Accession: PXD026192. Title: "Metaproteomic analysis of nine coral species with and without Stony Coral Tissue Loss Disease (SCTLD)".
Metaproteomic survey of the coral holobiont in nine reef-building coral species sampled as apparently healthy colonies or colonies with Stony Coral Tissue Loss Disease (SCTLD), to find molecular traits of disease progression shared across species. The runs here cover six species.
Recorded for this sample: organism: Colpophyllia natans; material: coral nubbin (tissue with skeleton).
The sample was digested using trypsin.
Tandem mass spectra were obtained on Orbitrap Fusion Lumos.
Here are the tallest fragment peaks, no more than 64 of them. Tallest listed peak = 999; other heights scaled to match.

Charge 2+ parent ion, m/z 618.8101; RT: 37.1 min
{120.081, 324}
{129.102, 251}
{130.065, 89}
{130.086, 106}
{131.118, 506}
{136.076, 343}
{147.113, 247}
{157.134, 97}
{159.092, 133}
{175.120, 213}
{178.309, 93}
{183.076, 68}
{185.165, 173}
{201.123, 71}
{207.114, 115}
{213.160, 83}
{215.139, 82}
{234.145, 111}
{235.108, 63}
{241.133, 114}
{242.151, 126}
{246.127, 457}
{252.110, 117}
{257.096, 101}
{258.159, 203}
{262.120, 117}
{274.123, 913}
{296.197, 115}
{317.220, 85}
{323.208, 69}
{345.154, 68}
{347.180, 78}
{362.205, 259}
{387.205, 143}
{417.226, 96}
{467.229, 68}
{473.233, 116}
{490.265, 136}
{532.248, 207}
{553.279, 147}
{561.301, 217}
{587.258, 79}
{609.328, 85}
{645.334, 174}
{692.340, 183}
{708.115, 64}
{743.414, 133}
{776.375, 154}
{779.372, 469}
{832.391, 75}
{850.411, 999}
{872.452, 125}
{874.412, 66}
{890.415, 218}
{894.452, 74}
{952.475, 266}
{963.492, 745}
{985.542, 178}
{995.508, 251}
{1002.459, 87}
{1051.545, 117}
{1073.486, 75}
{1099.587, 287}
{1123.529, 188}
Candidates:
1. LC[Carbamidomethyl]IASMAQGASK	0.99
Modified residues: carbamidomethylation on C2
Formula: C50H89N15O17S2
Precursor error: +4.4 ppm
Intensity explained: 47%
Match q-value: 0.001
Measured neutral mass: 1235.606 Da
Order not fixed by the main ion series: G9-A10
What each peak is: 850.411 -> y(9); 274.123 -> b(2); 963.492 -> y(10); 779.372 -> y(8); 246.127 -> a(2); 362.205 -> y(4); 129.102 -> y(1)-H2O; 147.113 -> y(1); 561.301 -> y(6); 1123.529 -> y(11); 692.340 -> y(7); 387.205 -> b(3); 490.265 -> y(5); 473.233 -> y(5)-NH3; 234.145 -> y(2); 130.086 -> y(1)-NH3; 832.391 -> y(9)-H2O; 1073.486 -> b(11)-NH3
Probable co-eluting peptide: EAFNMIDQNR, 2+, precursor 619.29. Ions: 175.120 -> y(1); 532.248 -> y(4); 645.334 -> y(5); 776.375 -> y(6); 890.415 -> y(7)